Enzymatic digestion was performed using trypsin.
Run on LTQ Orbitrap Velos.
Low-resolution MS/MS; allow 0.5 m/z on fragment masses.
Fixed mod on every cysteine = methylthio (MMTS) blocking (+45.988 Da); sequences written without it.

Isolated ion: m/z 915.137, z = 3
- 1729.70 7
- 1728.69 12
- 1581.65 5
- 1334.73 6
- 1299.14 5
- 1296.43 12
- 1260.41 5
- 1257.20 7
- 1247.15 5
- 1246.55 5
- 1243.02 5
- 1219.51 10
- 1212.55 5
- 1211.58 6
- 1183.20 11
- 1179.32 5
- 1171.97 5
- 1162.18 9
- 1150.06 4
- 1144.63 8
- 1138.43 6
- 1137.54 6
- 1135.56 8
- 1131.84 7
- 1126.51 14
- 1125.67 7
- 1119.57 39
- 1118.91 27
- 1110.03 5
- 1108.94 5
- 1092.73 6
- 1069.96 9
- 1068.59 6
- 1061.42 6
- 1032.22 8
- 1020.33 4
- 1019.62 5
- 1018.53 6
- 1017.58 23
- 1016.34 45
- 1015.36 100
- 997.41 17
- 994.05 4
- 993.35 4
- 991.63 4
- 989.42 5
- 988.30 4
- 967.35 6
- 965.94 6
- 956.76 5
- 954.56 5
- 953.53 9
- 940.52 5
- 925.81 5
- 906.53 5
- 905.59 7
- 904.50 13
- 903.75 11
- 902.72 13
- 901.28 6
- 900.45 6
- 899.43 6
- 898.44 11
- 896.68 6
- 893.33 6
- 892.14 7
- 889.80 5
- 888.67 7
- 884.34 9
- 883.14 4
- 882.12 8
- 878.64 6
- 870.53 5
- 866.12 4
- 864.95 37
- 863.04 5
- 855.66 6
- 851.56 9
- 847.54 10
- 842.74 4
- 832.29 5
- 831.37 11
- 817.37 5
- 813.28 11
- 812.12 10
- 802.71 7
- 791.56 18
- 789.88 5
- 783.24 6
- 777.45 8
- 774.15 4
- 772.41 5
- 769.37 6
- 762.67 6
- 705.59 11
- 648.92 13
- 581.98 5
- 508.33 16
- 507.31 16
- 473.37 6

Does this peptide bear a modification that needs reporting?
Modifications to report: none.

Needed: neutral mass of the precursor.
Evaluating 3 × (m/z − 1.00728) gives 2742.389 Da.

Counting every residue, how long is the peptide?
A total of 26 residues.

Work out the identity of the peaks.
507.31 y4, 831.37 y7, 1015.36 y9, 508.33 y9(2+), 1219.51 y11, 965.94 y18(2+), 813.28 b8, 884.34 b9, 997.41 b10, 1126.51 b11, 1296.43 b13, 648.92 b13(2+), 705.59 b14(2+), 1581.65 b16, 791.56 b16(2+), 1728.69 b17, 864.95 b17(2+), 1119.57 b22(2+), 1299.14 b25(2+), 1135.56 y22-H2O(2+), 904.50 b18-H2O(2+), 1162.18 y10 or b23(2+), 832.29 y7 isotope, 1016.34 y9 isotope, 1729.70 b17 isotope

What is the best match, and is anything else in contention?
IVDQGSNVALEGIIDGFPSPNISWSK
Estimated confidence: 99%

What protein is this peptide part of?
Ig-like domain-containing protein (BEMITA_LOCUS3583, A0A9P0EYA0), residues 559 to 584.

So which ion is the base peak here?
m/z 1015.36 is identified as y9, representing the last 9 residues (PSPNISWSK), charge 1+.